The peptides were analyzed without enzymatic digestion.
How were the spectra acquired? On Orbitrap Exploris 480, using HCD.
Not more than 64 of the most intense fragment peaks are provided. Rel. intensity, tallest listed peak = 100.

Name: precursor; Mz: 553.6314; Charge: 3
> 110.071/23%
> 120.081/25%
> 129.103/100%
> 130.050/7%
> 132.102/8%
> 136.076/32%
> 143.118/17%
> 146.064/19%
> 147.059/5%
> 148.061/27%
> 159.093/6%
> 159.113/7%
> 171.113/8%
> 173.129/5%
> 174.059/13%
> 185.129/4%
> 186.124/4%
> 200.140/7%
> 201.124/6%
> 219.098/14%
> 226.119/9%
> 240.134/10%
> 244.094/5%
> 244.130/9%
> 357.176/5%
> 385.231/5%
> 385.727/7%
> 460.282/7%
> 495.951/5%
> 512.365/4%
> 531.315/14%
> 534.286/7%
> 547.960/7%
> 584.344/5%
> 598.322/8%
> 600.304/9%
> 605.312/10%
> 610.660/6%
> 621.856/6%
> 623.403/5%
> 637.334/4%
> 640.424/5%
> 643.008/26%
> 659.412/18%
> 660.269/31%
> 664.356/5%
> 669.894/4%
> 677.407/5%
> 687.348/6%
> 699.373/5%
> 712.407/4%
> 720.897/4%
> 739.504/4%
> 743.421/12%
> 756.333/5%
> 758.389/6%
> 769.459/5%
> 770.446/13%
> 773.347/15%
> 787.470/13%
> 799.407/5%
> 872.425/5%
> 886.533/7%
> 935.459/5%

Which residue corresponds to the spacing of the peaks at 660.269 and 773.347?
The observed gap, 113.078, agrees with the residue mass of leucine or isoleucine (L/I), 113.084.

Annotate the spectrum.
m/z 148.061: y1
m/z 219.098: y2
m/z 460.282: y4
m/z 531.315: y5
m/z 659.412: y6
m/z 787.470: y7
m/z 886.533: y8
m/z 621.856: y11(2+)
m/z 743.421: y13(2+)
m/z 495.951: y13(3+)
m/z 174.059: b1
m/z 660.269: b5
m/z 773.347: b6
m/z 872.425: b7
m/z 600.304: b10(2+)
m/z 664.356: b11(2+)
m/z 720.897: b12(2+)
m/z 130.050: y1-18
m/z 769.459: y7-18
m/z 770.446: y7-17
m/z 385.231: y7-18(2+)
m/z 385.727: y7-17(2+)
m/z 756.333: b6-17
m/z 146.064: a1
m/z 547.960: prec-17(3+)
m/z 357.176: int(NEL)

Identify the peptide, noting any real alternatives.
{"[+42.0106]-MDKNELVQKAKLAE": "99%"}